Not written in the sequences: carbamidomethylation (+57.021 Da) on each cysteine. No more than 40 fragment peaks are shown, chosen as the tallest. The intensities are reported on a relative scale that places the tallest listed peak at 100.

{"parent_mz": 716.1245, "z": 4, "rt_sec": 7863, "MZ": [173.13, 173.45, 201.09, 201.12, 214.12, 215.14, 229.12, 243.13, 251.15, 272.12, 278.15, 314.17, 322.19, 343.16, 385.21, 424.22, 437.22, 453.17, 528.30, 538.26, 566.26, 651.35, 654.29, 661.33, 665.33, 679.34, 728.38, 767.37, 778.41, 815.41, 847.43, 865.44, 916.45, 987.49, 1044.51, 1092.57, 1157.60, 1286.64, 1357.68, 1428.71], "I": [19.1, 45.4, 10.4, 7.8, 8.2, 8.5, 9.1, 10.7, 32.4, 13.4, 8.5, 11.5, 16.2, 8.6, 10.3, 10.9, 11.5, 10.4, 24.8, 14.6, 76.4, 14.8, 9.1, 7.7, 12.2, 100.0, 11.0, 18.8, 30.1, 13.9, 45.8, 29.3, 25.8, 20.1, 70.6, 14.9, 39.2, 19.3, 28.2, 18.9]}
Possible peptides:
* IHADEIVSLGGVELAAELGATSAEHLMK [50%]
* IHADEIVSLGGVELAAEIGATSAEHLMK [50%]
Mass alone cannot separate the I and L versions.
Measured neutral mass: 2860.469 Da
Fragment assignments for the first candidate: 679.34 = b_6+ | 566.26 = b_5+ | 1044.51 = y_10+ | 847.43 = y_25+++ | 1157.60 = y_11+ | 251.15 = b_2+ | 778.41 = b_7+ | 865.44 = b_8+ | 1357.68 = y_13+ | 916.45 = y_8+ | 528.30 = y_4+ | 987.49 = y_9+ | 1286.64 = y_12+ | 173.13 = internal SL-CO | 1428.71 = y_14+ | 322.19 = b_3+ | 1092.57 = b_11+ | 651.35 = a_6+ | 538.26 = a_5+ | 815.41 = y_7+ | 272.12 = internal AAE | 437.22 = b_4+ | 314.17 = internal ELA | 728.38 = y_6+ | 424.22 = b_8-H2O++ | 243.13 = internal EI | 453.17 = internal HADE | 201.09 = internal AE | 385.21 = internal ELAA | 229.12 = internal VE | 343.16 = internal GGVE | 215.14 = internal EI-CO | 278.15 = y_2+ | 214.12 = internal GGV | 201.12 = internal SL | 661.33 = b_6-H2O+

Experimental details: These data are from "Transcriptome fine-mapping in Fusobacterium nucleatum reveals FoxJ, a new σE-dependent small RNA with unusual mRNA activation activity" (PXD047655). Sampled organism(s): Fusobacterium nucleatum subsp. nucleatum ATCC 23726. Sample conditions: strain: ATCC 23726; material: cells; genome: NZ_CP028109.1. For digestion, trypsin was used. MS/MS on Orbitrap Fusion, fragmentation by HCD.